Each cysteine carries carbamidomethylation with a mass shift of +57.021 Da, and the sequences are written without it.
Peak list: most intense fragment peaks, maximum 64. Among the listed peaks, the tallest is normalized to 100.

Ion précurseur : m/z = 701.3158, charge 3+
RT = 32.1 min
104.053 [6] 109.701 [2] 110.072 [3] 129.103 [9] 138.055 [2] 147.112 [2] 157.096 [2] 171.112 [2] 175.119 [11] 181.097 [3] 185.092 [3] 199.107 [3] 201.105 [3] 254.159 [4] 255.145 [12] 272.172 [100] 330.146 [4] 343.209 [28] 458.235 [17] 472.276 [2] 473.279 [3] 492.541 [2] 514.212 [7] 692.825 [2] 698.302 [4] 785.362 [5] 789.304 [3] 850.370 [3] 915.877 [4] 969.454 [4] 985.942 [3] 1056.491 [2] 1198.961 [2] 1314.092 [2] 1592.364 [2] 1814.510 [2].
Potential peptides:
* MPTQSDEEKSPSPTAEDPR (prob. 90%)
Precursor mass error: -0.7 ppm | Intensity explained: 68% | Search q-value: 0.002 | Source protein: Metastasis-associated protein MTA3 (Mta3, Q924K8) | Position in protein: 416-434 | Species: Mus musculus | Measured neutral mass: 2100.926 Da
Annotation:
  104.053 M immonium
  157.096 int(SP-28)
  171.112 int(PT-28)
  175.119 y1
  181.097 int(PT-18)
  185.092 int(SP)
  199.107 int(PT)
  201.105 a2
  254.159 y2-18
  255.145 y2-17
  272.172 y2
  330.146 b3
  514.212 int(PTAED)
  785.362 y7
  789.304 b7
  915.877 b17(2+)
  969.454 y9
  985.942 y18(2+)
  1056.491 y10

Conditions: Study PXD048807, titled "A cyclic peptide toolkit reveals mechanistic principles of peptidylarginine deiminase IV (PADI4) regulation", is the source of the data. The material is from Mus musculus. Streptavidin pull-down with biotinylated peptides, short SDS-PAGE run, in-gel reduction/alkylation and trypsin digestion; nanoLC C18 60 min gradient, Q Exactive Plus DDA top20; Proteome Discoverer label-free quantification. Sample details: strain: E14 mouse embryonic stem cells; material: cell lysate; genotype: stable expression of human PADI4; extract: cyclic peptide pull-down. Digestion was done with trypsin. How were the ions fragmented? By HCD.